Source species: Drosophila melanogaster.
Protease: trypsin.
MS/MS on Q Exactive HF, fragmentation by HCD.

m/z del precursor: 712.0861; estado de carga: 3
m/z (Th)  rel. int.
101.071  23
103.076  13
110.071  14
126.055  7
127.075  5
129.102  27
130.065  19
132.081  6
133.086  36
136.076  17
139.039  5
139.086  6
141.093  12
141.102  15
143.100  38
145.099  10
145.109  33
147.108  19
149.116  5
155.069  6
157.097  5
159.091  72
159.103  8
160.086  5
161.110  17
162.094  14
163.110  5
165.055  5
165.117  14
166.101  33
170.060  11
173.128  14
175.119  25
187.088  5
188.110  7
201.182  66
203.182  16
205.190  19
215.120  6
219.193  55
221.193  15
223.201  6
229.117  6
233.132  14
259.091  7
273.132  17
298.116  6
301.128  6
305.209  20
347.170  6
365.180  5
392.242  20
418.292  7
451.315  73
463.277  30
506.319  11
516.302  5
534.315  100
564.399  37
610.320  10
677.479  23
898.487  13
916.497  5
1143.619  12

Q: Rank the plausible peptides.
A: {"[+304.2054]-SAAPPTSINWQLLK[+304.2054]": "99%"}

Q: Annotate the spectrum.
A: 101.071 = immonium Q, 159.091 = immonium W, 305.209 = intact tag, 392.242 = b1, 451.315 = y1, 463.277 = b2, 506.319 = a3, 516.302 = b3-H2O, 534.315 = b3, 564.399 = y2, 677.479 = y3, 898.487 = b7-H2O, 916.497 = b7, 1143.619 = b9